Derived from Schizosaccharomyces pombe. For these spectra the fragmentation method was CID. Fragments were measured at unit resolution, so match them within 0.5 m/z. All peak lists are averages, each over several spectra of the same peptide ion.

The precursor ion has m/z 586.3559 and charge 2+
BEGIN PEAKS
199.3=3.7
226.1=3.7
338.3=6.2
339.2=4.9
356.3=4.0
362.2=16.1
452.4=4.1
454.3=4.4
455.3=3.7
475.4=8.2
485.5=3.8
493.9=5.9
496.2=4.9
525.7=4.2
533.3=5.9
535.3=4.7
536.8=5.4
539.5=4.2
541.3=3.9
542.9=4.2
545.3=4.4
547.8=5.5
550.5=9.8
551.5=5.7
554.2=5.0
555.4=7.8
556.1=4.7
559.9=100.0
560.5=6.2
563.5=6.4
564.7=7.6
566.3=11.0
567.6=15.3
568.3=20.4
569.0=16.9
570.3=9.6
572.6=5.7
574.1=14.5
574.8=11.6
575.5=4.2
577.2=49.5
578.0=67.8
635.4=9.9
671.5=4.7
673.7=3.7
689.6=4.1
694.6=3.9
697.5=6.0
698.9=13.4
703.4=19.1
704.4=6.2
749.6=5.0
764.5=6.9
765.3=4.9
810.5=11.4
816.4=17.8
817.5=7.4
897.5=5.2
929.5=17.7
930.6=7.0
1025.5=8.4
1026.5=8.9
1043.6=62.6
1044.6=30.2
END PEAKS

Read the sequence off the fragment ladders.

The precursor appears at m/z 586.3559 with charge 2+; its neutral mass is 1170.697 Da.

y ladder, read from the C-terminal end, beginning with water plus a proton (19.018):
y 362.2: +343.2 = a gap of unknown composition
y 475.4: +113.2 = L/I
y 703.4: +228.0 = possibly D + L/I, or E + V, or M + P, or N + N
y 816.4: +113.0 = L/I
y 929.5: +113.1 = L/I
y 1043.6: +114.1 = N
Mass difference, last y ion to MH+: 128.1 = K/Q

b series, N-terminal residue first, counted from a proton (1.007):
b 356.3: +355.3 = a gap of unknown composition
b 697.5: +341.2 = a gap of unknown composition
b 810.5: +113.0 = L/I
b 897.5: +87.0 = S
b 1025.5: +128.0 = K/Q
Going from the last b ion to the whole peptide (MH+ minus water): 128.2 = K/Q

So far the sequence reads (K/Q)NLL<gap 228.0>LS(K/Q)(K/Q), with masses in place of the unread parts. Any L could be I.

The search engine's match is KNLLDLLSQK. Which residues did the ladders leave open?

Gap 228.0 -> DL (228.111)
Calculated mass 1170.697 Da; observed 1170.697 Da.

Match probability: 0.99
Peak identities: y3 +SQK (362.2), y4 +L (475.4), y6 +DL (703.4), y7 +L (816.4), y8 +L (929.5), y9 +N (1043.6), b3 +KNL (356.3), b6 +LDL (697.5), b7 +L (810.5), b8 +S (897.5), b9 +Q (1025.5), y5-H2O (570.3), y9-NH3 (1026.5), b2-NH3 (226.1), b3-H2O (338.3), b4-NH3 (452.4), b5-H2O (566.3), precursor-H2O²⁺ (577.2), y6 isotope (704.4), y7 isotope (817.5), y8 isotope (930.6), y9 isotope (1044.6)